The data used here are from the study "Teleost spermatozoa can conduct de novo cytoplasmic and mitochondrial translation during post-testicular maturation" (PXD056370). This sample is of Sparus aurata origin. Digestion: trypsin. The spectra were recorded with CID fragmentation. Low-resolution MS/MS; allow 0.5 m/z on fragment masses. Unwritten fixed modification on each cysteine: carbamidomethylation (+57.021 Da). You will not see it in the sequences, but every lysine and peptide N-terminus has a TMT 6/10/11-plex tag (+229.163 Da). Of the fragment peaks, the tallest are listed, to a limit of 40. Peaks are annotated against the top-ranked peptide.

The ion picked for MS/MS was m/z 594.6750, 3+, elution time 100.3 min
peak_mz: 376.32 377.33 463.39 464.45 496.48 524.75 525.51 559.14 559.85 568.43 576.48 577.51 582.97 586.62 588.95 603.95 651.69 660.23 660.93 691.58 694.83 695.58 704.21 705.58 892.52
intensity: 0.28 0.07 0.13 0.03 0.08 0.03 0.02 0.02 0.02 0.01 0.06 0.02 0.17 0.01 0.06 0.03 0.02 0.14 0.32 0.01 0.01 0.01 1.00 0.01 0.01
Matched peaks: [(376.32, "y1"), (377.33, "y1 M+1"), (463.39, "y2"), (464.45, "y2 M+1"), (496.48, "b8(2+)"), (524.75, "b9(2+)"), (576.48, "y3"), (577.51, "y3 M+1"), (588.95, "parent-H2O(3+)"), (603.95, "b11(2+)"), (660.23, "b12(2+)"), (704.21, "b13(2+)"), (892.52, "b7")]
Rank 1: ATAAFSNVGSAISK
Conf.: probable, 90%
Modifications: only the fixed ones; Formula: C73[13C]8H134N18[15N]2O24; Theoretical neutral mass: 1781.0089 Da; Bonds covered: 6 of 13; From protein: Tumor protein D52 (tpd52, A0A671U4S1); Residues: 150-163; Neutral mass: 1781.003 Da